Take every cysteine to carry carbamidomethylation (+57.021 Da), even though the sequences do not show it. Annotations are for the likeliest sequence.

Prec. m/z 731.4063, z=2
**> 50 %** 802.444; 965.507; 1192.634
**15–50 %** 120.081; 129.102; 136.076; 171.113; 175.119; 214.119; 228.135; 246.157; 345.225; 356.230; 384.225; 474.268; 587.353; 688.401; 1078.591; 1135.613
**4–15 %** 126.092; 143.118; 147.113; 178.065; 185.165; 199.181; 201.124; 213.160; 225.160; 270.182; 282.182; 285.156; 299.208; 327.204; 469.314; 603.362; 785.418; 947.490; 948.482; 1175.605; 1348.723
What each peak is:
- y8, 965.507
- y11, 1192.634
- y7, 802.444
- b2, 171.113
- imm. Y, 136.076
- y10, 1135.613
- y6, 688.401
- a5, 356.230
- y1, 175.119
- y5, 587.353
- y4, 474.268
- b5, 384.225
- y9, 1078.591
- y2, 246.157
- y3, 345.225
- int(GGL), 228.135
- int(GVG), 214.119
- a4, 299.208
- a2, 143.118
- y13, 1348.723
- b4, 327.204
- y8-NH3, 948.482
- y8-H2O, 947.490
- b3, 270.182
- y11-NH3, 1175.605
- y7-NH3, 785.418
Peptide matches: {"IGVGGLYNTLEVAR": "secure, 99%"}
Calculated monoisotopic mass: 1460.7987 Da
Share of listed intensity explained: 78%
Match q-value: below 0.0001
Neutral mass: 1460.798 Da
Order taken from the database: none

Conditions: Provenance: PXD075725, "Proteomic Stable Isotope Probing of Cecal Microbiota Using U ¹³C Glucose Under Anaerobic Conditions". Protease used: trypsin. Acquisition: HCD on Orbitrap Fusion Lumos.